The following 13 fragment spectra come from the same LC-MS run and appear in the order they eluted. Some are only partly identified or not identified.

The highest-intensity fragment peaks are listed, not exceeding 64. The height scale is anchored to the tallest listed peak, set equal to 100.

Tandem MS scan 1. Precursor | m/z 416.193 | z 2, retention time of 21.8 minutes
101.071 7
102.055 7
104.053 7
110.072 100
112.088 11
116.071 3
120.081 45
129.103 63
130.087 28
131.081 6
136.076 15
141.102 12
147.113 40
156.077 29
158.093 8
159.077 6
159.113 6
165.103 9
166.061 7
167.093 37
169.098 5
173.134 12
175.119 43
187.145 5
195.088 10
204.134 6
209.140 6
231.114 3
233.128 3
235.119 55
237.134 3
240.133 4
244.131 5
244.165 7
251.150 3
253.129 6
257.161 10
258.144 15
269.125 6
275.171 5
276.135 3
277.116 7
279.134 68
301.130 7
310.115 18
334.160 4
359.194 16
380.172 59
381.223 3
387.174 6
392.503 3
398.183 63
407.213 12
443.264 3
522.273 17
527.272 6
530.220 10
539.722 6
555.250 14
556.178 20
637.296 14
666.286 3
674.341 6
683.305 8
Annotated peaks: none
Match: no confident match

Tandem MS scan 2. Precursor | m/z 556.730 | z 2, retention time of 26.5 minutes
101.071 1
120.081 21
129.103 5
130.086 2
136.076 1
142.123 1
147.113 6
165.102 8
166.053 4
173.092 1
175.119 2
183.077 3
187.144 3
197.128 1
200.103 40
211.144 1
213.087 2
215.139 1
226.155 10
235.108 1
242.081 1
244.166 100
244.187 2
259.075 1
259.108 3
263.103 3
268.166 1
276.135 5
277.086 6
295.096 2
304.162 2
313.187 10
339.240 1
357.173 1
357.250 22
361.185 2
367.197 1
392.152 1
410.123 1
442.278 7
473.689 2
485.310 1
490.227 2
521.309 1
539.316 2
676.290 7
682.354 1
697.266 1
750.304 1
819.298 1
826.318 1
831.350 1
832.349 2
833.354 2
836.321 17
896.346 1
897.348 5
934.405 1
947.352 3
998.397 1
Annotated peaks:
361.185 → y3 +ERG
490.227 → y4 +E
676.290 → y6 +GE
836.321 → y7 +C(cam)
276.135 → b2 +FQ
819.298 → y7-NH3
947.352 → y8-NH3
473.689 → y8-H2O++
259.108 → b2-NH3
101.071 → imm(Q)
120.081 → imm(F)
Match: FQC(cam)GEEERG with an M+1 precursor
Posterior probability: 80%

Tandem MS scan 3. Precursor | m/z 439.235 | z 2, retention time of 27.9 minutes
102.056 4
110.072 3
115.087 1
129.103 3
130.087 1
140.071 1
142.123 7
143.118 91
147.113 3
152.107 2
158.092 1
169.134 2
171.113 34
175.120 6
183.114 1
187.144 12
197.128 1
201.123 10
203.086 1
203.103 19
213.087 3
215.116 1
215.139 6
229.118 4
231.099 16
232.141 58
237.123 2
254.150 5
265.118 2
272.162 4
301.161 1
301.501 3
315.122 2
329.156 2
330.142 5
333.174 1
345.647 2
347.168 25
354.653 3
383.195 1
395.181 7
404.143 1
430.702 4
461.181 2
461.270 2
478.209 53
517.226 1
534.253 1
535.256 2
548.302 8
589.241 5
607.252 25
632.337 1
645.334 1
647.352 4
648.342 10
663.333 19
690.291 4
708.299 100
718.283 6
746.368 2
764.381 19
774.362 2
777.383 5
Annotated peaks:
147.113 → y1 +K
461.270 → y4 +SNI
548.302 → y5 +S
663.333 → y6 +D
764.381 → y7 +T
215.139 → b2 +LT
129.103 → y1-H2O
130.087 → y1-NH3
746.368 → y7-H2O
197.128 → b2-H2O
187.144 → a2
Match: LTDSSNIK
Posterior probability: 90%

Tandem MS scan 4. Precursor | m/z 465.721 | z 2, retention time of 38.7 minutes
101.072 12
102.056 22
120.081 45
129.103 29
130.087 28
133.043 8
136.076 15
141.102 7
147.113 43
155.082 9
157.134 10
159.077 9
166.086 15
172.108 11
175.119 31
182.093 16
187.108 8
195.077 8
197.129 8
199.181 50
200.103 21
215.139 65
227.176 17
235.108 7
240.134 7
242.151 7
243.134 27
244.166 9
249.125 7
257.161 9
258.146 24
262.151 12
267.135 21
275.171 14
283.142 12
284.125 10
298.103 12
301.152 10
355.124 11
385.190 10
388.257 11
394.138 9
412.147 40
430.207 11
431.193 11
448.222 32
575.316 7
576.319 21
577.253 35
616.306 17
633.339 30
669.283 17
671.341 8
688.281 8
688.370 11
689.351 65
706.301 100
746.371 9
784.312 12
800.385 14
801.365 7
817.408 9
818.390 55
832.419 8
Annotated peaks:
147.113 → y1 +K
275.171 → y2 +Q
388.257 → y3 +I
576.319 → y5 +GM
633.339 → y6 +G
298.103 → b3 +ED(-h2o)A
355.124 → b4 +G
412.147 → b5 +G
129.103 → y1-H2O
130.087 → y1-NH3
257.161 → y2-H2O
258.146 → y2-NH3
616.306 → y6-NH3
394.138 → b5-H2O
102.056 → a1
101.072 → imm(Q)
Match: ED(-h2o)AGGMIQK
Posterior probability: 65%
Competing matches: E(-h2o)DAGGMIQK 20%
The peaks do not settle the modification site.

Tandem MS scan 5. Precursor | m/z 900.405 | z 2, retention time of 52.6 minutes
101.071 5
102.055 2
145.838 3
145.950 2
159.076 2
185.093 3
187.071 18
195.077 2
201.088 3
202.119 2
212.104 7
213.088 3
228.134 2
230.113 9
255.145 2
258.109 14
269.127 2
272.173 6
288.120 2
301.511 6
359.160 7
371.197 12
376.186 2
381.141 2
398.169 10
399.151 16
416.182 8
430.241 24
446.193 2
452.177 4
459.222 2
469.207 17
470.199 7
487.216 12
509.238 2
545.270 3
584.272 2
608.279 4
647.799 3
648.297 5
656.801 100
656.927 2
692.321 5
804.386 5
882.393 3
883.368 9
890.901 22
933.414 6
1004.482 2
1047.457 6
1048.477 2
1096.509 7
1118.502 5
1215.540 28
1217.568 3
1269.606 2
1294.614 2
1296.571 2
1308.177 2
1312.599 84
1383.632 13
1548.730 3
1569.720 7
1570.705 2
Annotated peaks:
272.173 → y2 +PR
430.241 → y4 +GT
545.270 → y5 +D
933.414 → y8 +EC(cam)V
1047.457 → y9 +N
1118.502 → y10 +A
1215.540 → y11 +P
608.279 → y11++
1312.599 → y12 +P
656.801 → y12++
1383.632 → y13 +A
692.321 → y13++
1569.720 → y15 +GE
230.113 → b2 +QT
416.182 → b4 +GE
487.216 → b5 +A
584.272 → b6 +P
255.145 → y2-NH3
647.799 → y12-H2O++
648.297 → y12-NH3++
212.104 → b2-H2O
213.088 → b2-NH3
269.127 → b3-H2O
398.169 → b4-H2O
399.151 → b4-NH3
469.207 → b5-H2O
101.071 → a1
202.119 → a2
459.222 → a5
890.901 → p-H2O++
159.076 → internal TG
187.071 → internal GE
201.088 → internal EA
258.109 → internal GEA
288.120 → internal TGE
359.160 → internal TGEA
509.238 → internal PPANE
102.055 → imm(E)
Match: QTGEAPPANEC(cam)VDGTPR with an M+1 precursor
Posterior probability: 99%

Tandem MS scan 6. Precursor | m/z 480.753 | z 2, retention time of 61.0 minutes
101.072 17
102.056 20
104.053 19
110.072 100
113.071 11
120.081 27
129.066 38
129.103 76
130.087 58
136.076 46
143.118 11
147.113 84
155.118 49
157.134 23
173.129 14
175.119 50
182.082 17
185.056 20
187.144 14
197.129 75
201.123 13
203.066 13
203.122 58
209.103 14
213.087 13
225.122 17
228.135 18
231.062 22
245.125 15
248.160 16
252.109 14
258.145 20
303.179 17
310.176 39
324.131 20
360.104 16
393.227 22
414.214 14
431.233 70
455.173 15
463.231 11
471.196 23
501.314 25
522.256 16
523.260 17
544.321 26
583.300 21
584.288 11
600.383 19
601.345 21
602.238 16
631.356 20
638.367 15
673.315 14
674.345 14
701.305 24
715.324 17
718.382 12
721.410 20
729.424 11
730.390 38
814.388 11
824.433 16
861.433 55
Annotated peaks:
147.113 → y1 +K
601.345 → y4 +H(cam)FI
730.390 → y5 +E
861.433 → y6 +M
701.305 → b5
814.388 → b6 +I
129.103 → y1-H2O
130.087 → y1-NH3
203.122 → a2
673.315 → a5
455.173 → internal MEH(cam)
471.196 → internal EH(cam)F
602.238 → internal MEH(cam)F
102.056 → imm(E)
104.053 → imm(M)
110.072 → imm(H)
120.081 → imm(F)
Match: VMEH(cam)FIK
Posterior probability: 65%
Competing matches: VME(cam)HFIK 10%
The peaks do not settle the modification site.

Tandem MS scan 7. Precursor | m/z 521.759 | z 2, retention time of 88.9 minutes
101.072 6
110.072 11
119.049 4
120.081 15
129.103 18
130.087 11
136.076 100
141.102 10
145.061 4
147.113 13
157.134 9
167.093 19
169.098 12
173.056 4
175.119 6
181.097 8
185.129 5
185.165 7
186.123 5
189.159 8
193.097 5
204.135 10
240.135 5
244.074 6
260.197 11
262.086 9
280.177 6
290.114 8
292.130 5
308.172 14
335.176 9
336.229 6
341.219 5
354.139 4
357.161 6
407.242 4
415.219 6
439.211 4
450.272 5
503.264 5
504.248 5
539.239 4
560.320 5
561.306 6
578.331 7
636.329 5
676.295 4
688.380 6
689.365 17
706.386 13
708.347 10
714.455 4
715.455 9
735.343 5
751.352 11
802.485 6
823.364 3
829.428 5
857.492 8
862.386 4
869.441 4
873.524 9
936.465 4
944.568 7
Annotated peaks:
147.113 → y1 +K
204.135 → y2 +G
335.176 → y3 +M
735.343 → y6 +VWD
308.172 → b2 +H(cam)L
407.242 → b3 +V
708.347 → b5 +WD
129.103 → y1-H2O
130.087 → y1-NH3
186.123 → y2-H2O
167.093 → a1
280.177 → a2
110.072 → imm(H)
Match: H(cam)LVWDMGK
Posterior probability: 50%
Competing matches: (cam)-HLVWDMGK 20%
The peaks do not settle the modification site.

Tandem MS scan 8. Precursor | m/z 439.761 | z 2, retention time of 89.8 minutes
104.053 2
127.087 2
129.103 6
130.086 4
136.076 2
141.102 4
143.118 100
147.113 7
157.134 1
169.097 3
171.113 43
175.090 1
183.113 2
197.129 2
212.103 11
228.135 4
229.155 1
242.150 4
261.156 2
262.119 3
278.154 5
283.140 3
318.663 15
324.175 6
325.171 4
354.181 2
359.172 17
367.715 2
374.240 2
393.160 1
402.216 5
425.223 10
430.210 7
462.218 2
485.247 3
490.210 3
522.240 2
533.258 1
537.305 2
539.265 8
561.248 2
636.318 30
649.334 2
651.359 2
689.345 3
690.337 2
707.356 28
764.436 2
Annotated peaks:
147.113 → y1 +K
261.156 → y2 +N
374.240 → y3 +L
537.305 → y4 +Y
764.436 → y6 +NL
228.135 → b2 +LN
129.103 → y1-H2O
130.086 → y1-NH3
136.076 → imm(Y)
Match: LNLYLNK with an M+1 precursor
Posterior probability: 85%

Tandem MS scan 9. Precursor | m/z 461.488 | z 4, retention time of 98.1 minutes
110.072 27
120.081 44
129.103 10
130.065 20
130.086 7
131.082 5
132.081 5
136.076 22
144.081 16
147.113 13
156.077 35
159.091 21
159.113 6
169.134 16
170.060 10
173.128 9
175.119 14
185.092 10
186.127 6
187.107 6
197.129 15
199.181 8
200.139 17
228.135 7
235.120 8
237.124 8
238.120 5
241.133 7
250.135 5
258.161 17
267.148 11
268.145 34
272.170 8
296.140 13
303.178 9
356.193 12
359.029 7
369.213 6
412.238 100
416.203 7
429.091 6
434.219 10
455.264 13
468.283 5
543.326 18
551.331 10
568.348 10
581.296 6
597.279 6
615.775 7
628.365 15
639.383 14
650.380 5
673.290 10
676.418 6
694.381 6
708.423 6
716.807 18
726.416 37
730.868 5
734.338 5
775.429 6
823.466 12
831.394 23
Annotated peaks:
147.113 → y1 +K
551.331 → y5
730.868 → y12++
129.103 → y1-H2O
130.086 → y1-NH3
267.148 → y2-NH3
268.145 → b2-H2O
258.161 → a2
110.072 → imm(H)
159.091 → imm(W)
Match: WVPPPWNDK(cam)DPVAHK
Posterior probability: 35%

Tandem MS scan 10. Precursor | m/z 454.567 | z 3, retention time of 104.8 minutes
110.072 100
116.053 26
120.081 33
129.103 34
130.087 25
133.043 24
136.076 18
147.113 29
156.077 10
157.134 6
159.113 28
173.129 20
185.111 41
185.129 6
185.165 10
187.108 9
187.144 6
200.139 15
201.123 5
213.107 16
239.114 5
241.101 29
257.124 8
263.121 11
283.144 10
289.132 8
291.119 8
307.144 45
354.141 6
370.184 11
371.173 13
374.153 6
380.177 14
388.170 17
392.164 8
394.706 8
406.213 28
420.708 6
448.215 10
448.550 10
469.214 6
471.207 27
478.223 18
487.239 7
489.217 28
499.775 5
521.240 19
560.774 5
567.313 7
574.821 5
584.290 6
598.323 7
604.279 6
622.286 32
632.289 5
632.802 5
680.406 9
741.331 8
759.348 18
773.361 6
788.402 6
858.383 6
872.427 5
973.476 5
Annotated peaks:
147.113 → y1 +K
773.361 → y6
187.108 → b2 +SV
129.103 → y1-H2O
130.087 → y1-NH3
487.239 → y8-H2O++
159.113 → a2
354.141 → internal TDH
110.072 → imm(H)
120.081 → imm(F)
133.043 → imm(C(cam))
Match: SVIAAFTDHC(cam)IK
Posterior probability: 45%

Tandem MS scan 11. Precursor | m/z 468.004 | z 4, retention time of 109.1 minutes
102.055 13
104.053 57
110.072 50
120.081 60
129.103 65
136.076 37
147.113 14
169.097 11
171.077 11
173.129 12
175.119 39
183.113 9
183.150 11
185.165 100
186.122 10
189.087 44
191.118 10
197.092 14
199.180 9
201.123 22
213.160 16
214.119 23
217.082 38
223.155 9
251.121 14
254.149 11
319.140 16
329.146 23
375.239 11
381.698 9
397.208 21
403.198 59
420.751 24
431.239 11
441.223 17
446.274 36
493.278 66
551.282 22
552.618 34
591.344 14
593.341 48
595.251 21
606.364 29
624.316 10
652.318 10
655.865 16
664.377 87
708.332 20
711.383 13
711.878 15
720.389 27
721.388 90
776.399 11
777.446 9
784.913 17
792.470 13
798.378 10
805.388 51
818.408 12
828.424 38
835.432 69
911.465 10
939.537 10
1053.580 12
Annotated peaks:
175.119 → y1 +R
375.239 → y3 +SL
446.274 → y4 +A
593.341 → y5 +F
664.377 → y6 +A
792.470 → y7 +K
939.537 → y8 +F
1053.580 → y9 +N
591.344 → y10++ +K
655.865 → y11++ +E
720.389 → y12++ +E
784.913 → y13++ +E
828.424 → y14++ +S
552.618 → y14+++
213.160 → b2 +VI
711.878 → b12++
711.383 → y12-H2O++
776.399 → y13-NH3++
798.378 → b7-NH3
185.165 → a2
102.055 → imm(E)
120.081 → imm(F)
Match: VISEEEKNFKAFASLR with an M+1 precursor
Posterior probability: 99%

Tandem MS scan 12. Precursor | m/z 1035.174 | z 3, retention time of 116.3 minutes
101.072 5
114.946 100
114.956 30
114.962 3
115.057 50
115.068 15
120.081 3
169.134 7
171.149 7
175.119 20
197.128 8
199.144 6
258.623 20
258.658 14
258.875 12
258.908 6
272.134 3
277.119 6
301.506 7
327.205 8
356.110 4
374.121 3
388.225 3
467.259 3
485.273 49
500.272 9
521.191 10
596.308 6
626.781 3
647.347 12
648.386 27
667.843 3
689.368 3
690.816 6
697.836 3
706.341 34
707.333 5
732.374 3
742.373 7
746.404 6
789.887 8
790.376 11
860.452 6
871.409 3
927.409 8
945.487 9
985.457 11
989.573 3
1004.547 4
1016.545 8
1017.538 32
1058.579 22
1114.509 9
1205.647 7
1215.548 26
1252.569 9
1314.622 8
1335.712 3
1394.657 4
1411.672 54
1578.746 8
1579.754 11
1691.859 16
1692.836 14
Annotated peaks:
388.225 → y4
485.273 → y5 +P
742.373 → y7 +EQ
871.409 → y8 +E
985.457 → y9 +N
1114.509 → y10 +E
1215.548 → y11 +T
1314.622 → y12 +V
1411.672 → y13 +P
706.341 → y13++
199.144 → b2 +VV
327.205 → b3 +Q
689.368 → b6 +PHQ
945.487 → b8 +QQ
1058.579 → b9 +I
1205.647 → b10 +F
667.843 → b11++ +E
732.374 → b12++ +E
1578.746 → b13 +D
789.887 → b13++
1691.859 → b14 +L
467.259 → y5-H2O
596.308 → y6-NH3
1394.657 → y13-NH3
697.836 → y13-NH3++
171.149 → a2
356.110 → internal EED-H2O
374.121 → internal EED
521.191 → internal FEED
101.072 → imm(Q)
120.081 → imm(F)
1579.754 → b13 13C
Match: VVQPHQQQIFEEDLPVTENEEQPGPSK with an M+1 precursor
Posterior probability: 99%

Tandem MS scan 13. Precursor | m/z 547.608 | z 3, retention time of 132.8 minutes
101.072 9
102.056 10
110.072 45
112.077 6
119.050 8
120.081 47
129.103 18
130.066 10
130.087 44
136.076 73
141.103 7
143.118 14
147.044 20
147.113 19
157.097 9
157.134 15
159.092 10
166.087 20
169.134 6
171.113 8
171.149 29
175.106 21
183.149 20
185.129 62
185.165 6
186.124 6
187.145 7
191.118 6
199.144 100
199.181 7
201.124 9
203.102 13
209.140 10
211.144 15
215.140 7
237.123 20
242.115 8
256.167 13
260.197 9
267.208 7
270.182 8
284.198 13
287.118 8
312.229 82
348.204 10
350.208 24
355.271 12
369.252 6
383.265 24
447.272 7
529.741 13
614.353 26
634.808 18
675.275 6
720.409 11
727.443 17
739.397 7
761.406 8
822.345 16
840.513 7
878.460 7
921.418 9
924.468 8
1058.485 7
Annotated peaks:
287.118 → y2 +HM
675.275 → y6
822.345 → y7 +F
921.418 → y8 +V
1058.485 → y9 +H
529.741 → y9++
634.808 → y11++ +PI
203.102 → b2 +TT
720.409 → b7
242.115 → b3-H2O
175.106 → a2
102.056 → imm(E)
110.072 → imm(H)
120.081 → imm(F)
Match: TTGIPIHVFGTETHM
Posterior probability: 95%

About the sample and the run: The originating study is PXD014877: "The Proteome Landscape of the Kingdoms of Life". Sample details: organism: Gallus gallus; fraction: high-pH fraction 7. The proteins had been digested by trypsin. The measurements used Q Exactive as the mass spectrometer and HCD for fragmentation.